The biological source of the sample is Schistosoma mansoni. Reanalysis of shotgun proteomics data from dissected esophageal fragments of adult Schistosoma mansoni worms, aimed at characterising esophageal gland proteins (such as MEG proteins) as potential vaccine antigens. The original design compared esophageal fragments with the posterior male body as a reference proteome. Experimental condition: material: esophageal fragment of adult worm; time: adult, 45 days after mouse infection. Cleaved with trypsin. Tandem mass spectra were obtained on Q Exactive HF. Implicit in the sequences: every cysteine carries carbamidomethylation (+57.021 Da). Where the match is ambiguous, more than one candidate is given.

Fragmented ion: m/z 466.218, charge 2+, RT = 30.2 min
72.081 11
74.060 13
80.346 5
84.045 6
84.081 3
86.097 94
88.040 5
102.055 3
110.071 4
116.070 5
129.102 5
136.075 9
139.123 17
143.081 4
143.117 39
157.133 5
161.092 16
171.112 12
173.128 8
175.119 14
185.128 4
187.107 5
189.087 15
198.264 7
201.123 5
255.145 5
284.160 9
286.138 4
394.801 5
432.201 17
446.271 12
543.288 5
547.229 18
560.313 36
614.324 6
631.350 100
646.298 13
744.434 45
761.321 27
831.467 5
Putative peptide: GLDVDCPR
Estimated confidence: near certain, 99%
Mods: only the fixed ones
Chemical formula: C37H62N12O14S
Explained intensity: 42%
Bond coverage: 5 of 7
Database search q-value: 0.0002
Source protein: glutamine--fructose-6-phosphate transaminase (isomerizing) (A0A3Q0KML9)
Location: 685-692
Observed mass: 930.421 Da
Order not fixed by the main ion series: G1-L2, C6-P7
Labelled peaks: {"immonium V": 72.081, "immonium L/I": 86.097, "immonium D": 88.040, "a2": 143.117, "b2": 171.112, "y1": 175.119, "y2-NH3": 255.145, "b3": 286.138, "y3": 432.201, "y4": 547.229, "y5": 646.298, "y6": 761.321}
Likely co-fragmented peptide: TSIANSIAR, 2+, precursor 466.76. Ions: b2 189.087, y4 446.271, y5 560.313, y6 631.350, y7 744.434, y8 831.467